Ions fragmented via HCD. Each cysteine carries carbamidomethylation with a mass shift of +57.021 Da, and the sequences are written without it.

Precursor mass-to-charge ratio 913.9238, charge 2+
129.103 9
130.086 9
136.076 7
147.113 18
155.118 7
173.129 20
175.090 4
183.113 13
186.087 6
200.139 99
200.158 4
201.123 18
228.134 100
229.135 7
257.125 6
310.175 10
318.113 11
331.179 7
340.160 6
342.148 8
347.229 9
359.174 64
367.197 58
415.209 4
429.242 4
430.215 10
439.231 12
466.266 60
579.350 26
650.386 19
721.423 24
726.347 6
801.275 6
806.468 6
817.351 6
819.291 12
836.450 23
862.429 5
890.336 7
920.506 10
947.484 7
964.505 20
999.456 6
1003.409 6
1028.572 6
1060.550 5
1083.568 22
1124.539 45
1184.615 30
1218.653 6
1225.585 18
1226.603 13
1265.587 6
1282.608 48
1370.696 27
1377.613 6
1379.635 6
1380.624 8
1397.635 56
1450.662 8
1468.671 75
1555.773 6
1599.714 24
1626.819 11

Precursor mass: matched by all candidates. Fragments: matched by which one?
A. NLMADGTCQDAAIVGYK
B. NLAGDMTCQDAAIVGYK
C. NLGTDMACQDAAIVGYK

Answer: A

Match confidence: 99%
Assigned peaks:
* 228.134 = b_2
* 200.139 = a_2
* 1468.671 = y_14
* 359.174 = b_3
* 466.266 = y_4
* 367.197 = y_3
* 1397.635 = y_13
* 1282.608 = y_12
* 1124.539 = y_10
* 579.350 = y_5
* 1599.714 = y_15
* 721.423 = y_7
* 836.450 = y_8
* 964.505 = y_9
* 650.386 = y_6
* 147.113 = y_1
* 1225.585 = y_11
* 318.113 = int. MAD
* 310.175 = y_2
* 430.215 = b_4
* 129.103 = y_1-H2O
* 130.086 = y_1-NH3
* 342.148 = b_3-NH3
* 1450.662 = y_14-H2O
* 229.135 = b_2 M+1
* 331.179 = a_3
* 136.076 = imm Y
* 947.484 = y_9-NH3
* 1379.635 = y_13-H2O
* 1265.587 = y_12-NH3